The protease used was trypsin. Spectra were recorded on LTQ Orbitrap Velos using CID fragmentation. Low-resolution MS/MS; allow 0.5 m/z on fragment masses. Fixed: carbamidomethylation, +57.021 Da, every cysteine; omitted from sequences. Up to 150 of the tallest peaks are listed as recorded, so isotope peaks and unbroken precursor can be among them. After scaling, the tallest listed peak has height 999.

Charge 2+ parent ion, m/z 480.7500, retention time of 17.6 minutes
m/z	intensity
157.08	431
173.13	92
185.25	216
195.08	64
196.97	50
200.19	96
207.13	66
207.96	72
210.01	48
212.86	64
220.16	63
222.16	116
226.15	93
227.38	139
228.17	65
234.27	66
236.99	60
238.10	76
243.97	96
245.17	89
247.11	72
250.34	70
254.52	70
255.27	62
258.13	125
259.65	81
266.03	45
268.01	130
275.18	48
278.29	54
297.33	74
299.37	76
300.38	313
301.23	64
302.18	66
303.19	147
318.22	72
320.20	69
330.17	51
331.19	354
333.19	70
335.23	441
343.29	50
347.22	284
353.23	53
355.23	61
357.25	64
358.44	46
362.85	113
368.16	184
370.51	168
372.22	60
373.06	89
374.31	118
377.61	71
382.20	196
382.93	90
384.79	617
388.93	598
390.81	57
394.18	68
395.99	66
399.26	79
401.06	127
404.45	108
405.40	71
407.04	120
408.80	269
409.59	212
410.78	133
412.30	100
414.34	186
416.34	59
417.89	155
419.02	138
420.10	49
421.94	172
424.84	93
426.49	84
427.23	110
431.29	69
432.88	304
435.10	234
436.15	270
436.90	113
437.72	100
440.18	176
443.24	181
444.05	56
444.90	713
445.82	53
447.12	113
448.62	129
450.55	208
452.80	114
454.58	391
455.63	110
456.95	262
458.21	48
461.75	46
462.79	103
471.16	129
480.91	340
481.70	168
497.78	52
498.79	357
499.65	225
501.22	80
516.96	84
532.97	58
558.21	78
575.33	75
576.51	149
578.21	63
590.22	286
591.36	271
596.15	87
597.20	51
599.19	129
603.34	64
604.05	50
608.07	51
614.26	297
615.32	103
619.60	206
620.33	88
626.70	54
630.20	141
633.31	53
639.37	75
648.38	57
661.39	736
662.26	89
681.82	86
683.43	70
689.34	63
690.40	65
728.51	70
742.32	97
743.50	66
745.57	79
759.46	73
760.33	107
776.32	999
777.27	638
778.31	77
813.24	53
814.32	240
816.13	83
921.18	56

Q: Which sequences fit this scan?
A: AIDAKDAEK
Confidence: 99%

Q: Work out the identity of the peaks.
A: y3 = 347.22; y5 = 590.22; y6 = 661.39; y6++ = 331.19; y7 = 776.32; y7++ = 388.93; b2 = 185.25; b3 = 300.38; b6 = 614.26; b8 = 814.32; y3-NH3 = 330.17; b4-H2O = 353.23; a2 = 157.08; b6 iso1 = 615.32; y6 iso1 = 662.26; y7 iso1 = 777.27